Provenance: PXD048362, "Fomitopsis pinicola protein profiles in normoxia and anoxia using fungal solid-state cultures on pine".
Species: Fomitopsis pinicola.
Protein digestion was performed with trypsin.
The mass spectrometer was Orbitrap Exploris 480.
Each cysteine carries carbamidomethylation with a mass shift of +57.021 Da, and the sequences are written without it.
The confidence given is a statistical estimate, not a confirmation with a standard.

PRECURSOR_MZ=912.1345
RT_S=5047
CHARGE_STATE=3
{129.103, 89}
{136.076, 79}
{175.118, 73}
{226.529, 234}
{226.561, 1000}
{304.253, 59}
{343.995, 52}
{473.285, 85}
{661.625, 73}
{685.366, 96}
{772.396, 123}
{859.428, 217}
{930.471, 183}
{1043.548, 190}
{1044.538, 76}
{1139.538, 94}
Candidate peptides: {"EYYKNPACIPALASIIASSPDQAVR": "90%"}
PTMs: only the fixed ones
Molecular formula: C121H192N32O38S
Mass error: +0.8 ppm
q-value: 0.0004
Source protein: Importin N-terminal domain-containing protein (FOMPIDRAFT_154393, S8FSV2)
Neutral mass: 2733.382 Da
Assignments: 859.43 is y8; 1043.55 is y10; 930.47 is y9; 772.40 is y7; 685.37 is y6; 1139.54 is b9; 473.29 is y4; 136.08 is imm(Y); 175.12 is y1